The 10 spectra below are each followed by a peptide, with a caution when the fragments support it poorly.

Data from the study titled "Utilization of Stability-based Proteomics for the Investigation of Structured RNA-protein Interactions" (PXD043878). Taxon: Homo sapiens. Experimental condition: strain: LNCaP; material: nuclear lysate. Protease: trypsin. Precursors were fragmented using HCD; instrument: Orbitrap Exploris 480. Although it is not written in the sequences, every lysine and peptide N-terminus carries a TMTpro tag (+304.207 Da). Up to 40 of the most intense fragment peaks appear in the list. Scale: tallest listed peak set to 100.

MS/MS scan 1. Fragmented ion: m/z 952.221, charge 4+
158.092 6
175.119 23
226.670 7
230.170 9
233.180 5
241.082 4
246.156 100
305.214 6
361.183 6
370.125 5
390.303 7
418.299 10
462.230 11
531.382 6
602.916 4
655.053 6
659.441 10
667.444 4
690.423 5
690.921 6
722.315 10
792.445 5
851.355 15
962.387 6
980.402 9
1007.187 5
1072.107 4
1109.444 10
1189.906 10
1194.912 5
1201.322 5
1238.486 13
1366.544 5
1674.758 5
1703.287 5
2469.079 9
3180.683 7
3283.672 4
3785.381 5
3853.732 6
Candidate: ILQLKESRQEEM(ox)NSQQEEEEMETDAR with an M+1 precursor
Estimated probability: 90%
Next best: ILQLKESRQEEM(ox)N(deam)SQQEEEEMETDAR, probability 5%
The 1 Da shift has two readings: isotope or deamidation.
Elemental formula: C143[13C]14H260N40[15N]4O60S2; Calculated mass: 3803.8439 Da; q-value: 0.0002; Measured neutral mass: 3804.855 Da (M+1 peak)
Labelled peaks (top candidate): 246.156 -> y2, 175.119 -> y1, 851.355 -> y7, 1238.486 -> y10, 462.230 -> y4, 1109.444 -> y9, 722.315 -> y6, 659.441 -> b3, 418.299 -> b1, 980.402 -> y8, 390.303 -> a1, 305.214 -> whole tag, 962.387 -> y8-H2O, 531.382 -> b2, 158.092 -> y1-NH3, 361.183 -> y3, 655.053 -> b11^3, 1366.544 -> y11, 602.916 -> b5^2, 667.444 -> b6^2

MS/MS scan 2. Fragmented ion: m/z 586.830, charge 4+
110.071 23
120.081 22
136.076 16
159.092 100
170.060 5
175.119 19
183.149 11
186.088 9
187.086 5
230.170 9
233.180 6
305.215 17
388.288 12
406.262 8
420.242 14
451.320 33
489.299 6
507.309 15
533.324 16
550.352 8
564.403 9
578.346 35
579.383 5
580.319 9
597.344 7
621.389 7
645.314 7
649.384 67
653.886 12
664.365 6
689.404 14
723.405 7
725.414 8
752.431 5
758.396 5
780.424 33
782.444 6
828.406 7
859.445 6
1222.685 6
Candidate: TTAAMWALQTVEKER with an M+1 precursor
Estimated probability: 99%
Elemental formula: C91[13C]14H173N23[15N]4O30S; Calculated mass: 2342.2913 Da; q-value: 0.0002; Measured neutral mass: 2343.291 Da (M+1 peak)
Labelled peaks: 159.092 -> imm W, 649.384 -> b4, 578.346 -> b3, 780.424 -> b5, 175.119 -> y1, 305.215 -> whole tag, 507.309 -> b2, 689.404 -> y9^2, 653.886 -> y8^2, 406.262 -> b1, 550.352 -> a3, 597.344 -> y7^2, 621.389 -> a4, 489.299 -> b2-H2O, 782.444 -> y10^2, 752.431 -> a5

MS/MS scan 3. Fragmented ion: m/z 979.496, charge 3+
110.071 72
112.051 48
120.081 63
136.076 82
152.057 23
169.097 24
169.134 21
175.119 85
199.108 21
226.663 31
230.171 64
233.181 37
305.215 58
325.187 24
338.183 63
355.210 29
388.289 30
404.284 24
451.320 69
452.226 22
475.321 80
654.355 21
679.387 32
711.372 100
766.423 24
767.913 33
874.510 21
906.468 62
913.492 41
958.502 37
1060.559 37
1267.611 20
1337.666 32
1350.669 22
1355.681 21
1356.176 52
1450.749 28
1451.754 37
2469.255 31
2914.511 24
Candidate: GLPYRATENDIYNFFSPLNPM(ox)R with an M+1 precursor
Estimated probability: 60%
Measured neutral mass: 2935.466 Da (M+1 peak)
Labelled peaks: 711.372 -> b10^2, 175.119 -> y1, 136.076 -> imm Y, 475.321 -> b2, 120.081 -> imm F, 906.468 -> b13^2, 305.215 -> whole tag, 913.492 -> y8-CH4SO, 1451.754 -> y12-CH4SO 13C, 1060.559 -> y9-CH4SO, 767.913 -> b11^2, 1337.666 -> y11-CH4SO, 679.387 -> y6-CH4SO, 355.210 -> y3-CH4SO, 1450.749 -> y12-CH4SO, 325.187 -> int PLN, 766.423 -> y7-CH4SO, 874.510 -> b5-NH3

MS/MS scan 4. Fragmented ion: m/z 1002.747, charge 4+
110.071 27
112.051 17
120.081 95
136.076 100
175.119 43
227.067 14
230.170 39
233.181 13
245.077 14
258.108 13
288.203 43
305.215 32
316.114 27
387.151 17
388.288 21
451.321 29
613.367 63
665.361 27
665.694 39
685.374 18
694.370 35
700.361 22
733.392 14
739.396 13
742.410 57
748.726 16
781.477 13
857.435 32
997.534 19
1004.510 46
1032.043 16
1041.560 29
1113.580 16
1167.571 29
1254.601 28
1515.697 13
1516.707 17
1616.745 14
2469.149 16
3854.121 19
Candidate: KKYNDDSDDSYFTSSSSYFDEPVELR with an M+1 precursor
Estimated probability: 99%
Elemental formula: C159[13C]21H267N35[15N]6O61; Calculated mass: 4005.9578 Da; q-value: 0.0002; Measured neutral mass: 4006.959 Da (M+1 peak)
Labelled peaks: 136.076 -> imm Y, 120.081 -> imm F, 613.367 -> y5, 742.410 -> y6, 1004.510 -> y8, 288.203 -> y2, 175.119 -> y1, 665.694 -> b9^3 13C, 694.370 -> b10^3, 305.215 -> whole tag, 857.435 -> y7, 1167.571 -> y9, 1254.601 -> y10, 665.361 -> b9^3, 997.534 -> b9^2, 1516.707 -> y13 13C, 748.726 -> b11^3, 1113.580 -> b11-H2O^2, 1032.043 -> b10-H2O^2, 1616.745 -> y14, 227.067 -> int DE-H2O, 245.077 -> int DE, 781.477 -> b5^2, 1515.697 -> y13

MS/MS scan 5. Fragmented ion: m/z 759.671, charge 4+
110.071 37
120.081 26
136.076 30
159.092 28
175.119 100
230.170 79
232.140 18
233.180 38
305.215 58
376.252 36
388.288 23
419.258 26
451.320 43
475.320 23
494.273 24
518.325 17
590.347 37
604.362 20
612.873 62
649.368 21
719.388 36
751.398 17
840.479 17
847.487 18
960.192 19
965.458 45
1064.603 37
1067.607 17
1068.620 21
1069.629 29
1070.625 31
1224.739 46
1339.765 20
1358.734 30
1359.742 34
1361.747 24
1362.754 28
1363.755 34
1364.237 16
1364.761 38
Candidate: AVDEMNGKELN(deam)GKQIYVGR with an M+1 precursor
Estimated probability: 80%
Next best: AVDEMN(deam)GKELNGKQIYVGR with an M+1 precursor, probability 10%
Measured neutral mass: 3034.655 Da (M+1 peak)
Labelled peaks (top candidate): 175.119 -> y1, 612.873 -> y8^2, 305.215 -> whole tag, 1224.739 -> y8, 590.347 -> b3, 719.388 -> b4, 376.252 -> b1, 136.076 -> imm Y, 494.273 -> y4, 475.320 -> b2, 604.362 -> y8-NH3^2, 1339.765 -> y9, 232.140 -> y2

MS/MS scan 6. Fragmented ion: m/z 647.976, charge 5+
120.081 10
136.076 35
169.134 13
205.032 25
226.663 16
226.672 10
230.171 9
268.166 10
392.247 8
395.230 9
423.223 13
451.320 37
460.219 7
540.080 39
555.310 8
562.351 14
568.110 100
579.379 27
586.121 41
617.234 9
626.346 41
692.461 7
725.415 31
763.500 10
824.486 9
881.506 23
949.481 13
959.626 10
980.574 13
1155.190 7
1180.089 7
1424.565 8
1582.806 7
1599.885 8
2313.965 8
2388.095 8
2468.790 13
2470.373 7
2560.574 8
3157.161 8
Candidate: SYAVVGVPPDIMGIGPAYAIPVALQK with an M+1 precursor
Estimated probability: 90%
Elemental formula: C139[13C]14H246N30[15N]4O39S; Calculated mass: 3233.8383 Da; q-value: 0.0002; Measured neutral mass: 3234.844 Da (M+1 peak)
Labelled peaks: 626.346 -> b3, 451.320 -> y1, 136.076 -> imm Y, 725.415 -> b4, 579.379 -> y2, 881.506 -> b6, 562.351 -> y2-NH3, 980.574 -> b7, 423.223 -> int PPDI, 763.500 -> y4, 268.166 -> int IGP, 959.626 -> y6, 824.486 -> b5, 555.310 -> b2, 392.247 -> b1, 692.461 -> y3

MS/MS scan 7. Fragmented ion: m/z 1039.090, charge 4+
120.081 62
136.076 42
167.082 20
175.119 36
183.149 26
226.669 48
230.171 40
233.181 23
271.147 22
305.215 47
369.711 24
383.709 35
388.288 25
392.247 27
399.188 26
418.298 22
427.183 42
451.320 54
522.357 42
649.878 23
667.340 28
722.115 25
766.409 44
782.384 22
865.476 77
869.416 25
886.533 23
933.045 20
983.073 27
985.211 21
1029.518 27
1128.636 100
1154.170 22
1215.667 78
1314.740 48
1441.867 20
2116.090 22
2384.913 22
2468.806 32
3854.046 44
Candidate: SM(ox)QVVPLDKQITIIDSPSFIVSPLNSSSALALR with an M+2 precursor
Estimated probability: 85%
Elemental formula: C173[13C]14H314N42[15N]4O56S; Calculated mass: 4150.3209 Da; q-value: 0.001; Measured neutral mass: 4152.331 Da (M+2 peak)
Labelled peaks: 1128.636 -> y11, 1215.667 -> y12, 865.476 -> b5, 120.081 -> imm F, 1314.740 -> y13, 305.215 -> whole tag, 766.409 -> b4, 175.119 -> y1, 667.340 -> b3, 983.073 -> b12^2, 392.247 -> b1, 886.533 -> int PLDKQ

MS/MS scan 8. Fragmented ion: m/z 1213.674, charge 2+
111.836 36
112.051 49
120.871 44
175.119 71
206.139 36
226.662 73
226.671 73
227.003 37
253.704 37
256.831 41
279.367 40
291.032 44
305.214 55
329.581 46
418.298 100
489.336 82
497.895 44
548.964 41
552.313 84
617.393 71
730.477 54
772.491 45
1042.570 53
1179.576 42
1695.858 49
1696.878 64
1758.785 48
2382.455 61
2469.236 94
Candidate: IAAGLPMAGIPFLTTDLTYR with an M+1 precursor
Estimated probability: 90%
Elemental formula: C106[13C]7H182N24[15N]2O30S; Calculated mass: 2424.3411 Da; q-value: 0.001; Measured neutral mass: 2425.333 Da (M+1 peak)
Labelled peaks: 418.298 -> b1, 552.313 -> y4, 489.336 -> b2, 617.393 -> b4, 175.119 -> y1, 305.214 -> whole tag, 730.477 -> b5

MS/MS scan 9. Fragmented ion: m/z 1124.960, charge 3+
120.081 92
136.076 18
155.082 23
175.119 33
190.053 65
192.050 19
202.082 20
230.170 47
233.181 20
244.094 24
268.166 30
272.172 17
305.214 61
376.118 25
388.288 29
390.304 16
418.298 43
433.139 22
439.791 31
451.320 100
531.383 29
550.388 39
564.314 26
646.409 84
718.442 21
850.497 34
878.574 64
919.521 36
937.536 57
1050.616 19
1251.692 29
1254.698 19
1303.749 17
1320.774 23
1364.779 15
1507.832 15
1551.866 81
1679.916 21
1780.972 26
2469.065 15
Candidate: LLDFGSLSNLQVTQPTVGMNFKTPR with an M+1 precursor
Estimated probability: 98%
Elemental formula: C139[13C]14H249N35[15N]4O43S; Calculated mass: 3370.8568 Da; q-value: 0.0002; Measured neutral mass: 3371.858 Da (M+1 peak)
Labelled peaks: 120.081 -> imm F, 646.409 -> b3, 1551.866 -> y11, 305.214 -> whole tag, 937.536 -> b6, 418.298 -> b1, 919.521 -> b6-H2O, 850.497 -> b5, 175.119 -> y1, 531.383 -> b2, 1251.692 -> b9, 1780.972 -> y13, 1679.916 -> y12, 202.082 -> int SN, 1254.698 -> y8, 1050.616 -> b7, 272.172 -> y2, 390.304 -> a1, 1364.779 -> b10

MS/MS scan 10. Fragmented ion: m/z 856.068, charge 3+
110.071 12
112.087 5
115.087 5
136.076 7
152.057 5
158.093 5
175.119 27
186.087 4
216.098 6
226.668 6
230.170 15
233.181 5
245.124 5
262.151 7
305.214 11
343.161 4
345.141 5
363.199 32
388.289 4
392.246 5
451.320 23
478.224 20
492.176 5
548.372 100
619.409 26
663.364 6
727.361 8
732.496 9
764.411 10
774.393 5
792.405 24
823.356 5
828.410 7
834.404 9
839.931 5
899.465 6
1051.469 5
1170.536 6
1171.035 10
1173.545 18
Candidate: TGSQGQCTQVRVEFM(ox)DDTSR with an M+1 precursor
Estimated probability: 85%
Elemental formula: C97[13C]7H170N30[15N]2O39S2; Calculated mass: 2564.1920 Da; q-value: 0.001; Measured neutral mass: 2565.182 Da (M+1 peak)
Labelled peaks: 363.199 -> y3, 175.119 -> y1, 478.224 -> y4, 305.214 -> whole tag, 834.404 -> parent-CH4SO^3, 262.151 -> y2, 112.087 -> imm R-NH3, 823.356 -> y7-CH4SO, 245.124 -> y2-NH3, 1051.469 -> y9-CH4SO, 158.093 -> y1-NH3, 839.931 -> b13^2